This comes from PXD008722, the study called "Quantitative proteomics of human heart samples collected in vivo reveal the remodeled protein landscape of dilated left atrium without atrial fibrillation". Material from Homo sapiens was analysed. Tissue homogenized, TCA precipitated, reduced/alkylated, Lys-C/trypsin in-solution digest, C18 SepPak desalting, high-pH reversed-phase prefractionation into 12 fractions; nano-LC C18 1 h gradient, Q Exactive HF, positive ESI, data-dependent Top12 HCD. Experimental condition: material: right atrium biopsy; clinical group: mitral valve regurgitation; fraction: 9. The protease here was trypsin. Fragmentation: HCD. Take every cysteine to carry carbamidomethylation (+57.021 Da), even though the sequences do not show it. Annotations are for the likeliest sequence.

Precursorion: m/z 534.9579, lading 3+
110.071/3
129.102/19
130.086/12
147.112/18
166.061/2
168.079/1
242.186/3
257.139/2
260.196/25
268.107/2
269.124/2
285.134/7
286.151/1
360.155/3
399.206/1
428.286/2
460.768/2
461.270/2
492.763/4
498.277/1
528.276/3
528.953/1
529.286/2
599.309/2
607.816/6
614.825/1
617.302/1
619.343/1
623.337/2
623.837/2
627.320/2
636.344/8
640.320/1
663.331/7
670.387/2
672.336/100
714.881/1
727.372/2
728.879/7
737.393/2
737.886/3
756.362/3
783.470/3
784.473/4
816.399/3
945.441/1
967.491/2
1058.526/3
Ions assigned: 129.102 (y1-H2O); 130.086 (y1-NH3); 147.112 (y1); 242.186 (y2-H2O); 260.196 (y2); 269.124 (b2-NH3); 286.151 (b2); 360.155 (internal-PFD); 492.763 (b8^2+); 528.276 (b4); 528.953 (precursor-H2O^3+); 529.286 (precursor-NH3^3+); 599.309 (b5); 614.825 (b10^2+); 619.343 (y5); 663.331 (b11-H2O^2+); 672.336 (b11^2+); 727.372 (b6); 728.879 (b12^2+); 967.491 (b8-NH3)
Match: ERLEAQTRPFDLK
Certainty: very high, 99%
Precursor mass error: -0.4 ppm
Matched intensity: 75%
Observed mass: 1601.852 Da
Residues whose order the peaks leave open: E1-R2, L3-E4, T7-R8, P9-F10
Probably co-isolated: FHINQPALK (2+), giving 285.134 (b2); 428.286 (y4); 640.320 (b5); 670.387 (y6); 783.470 (y7)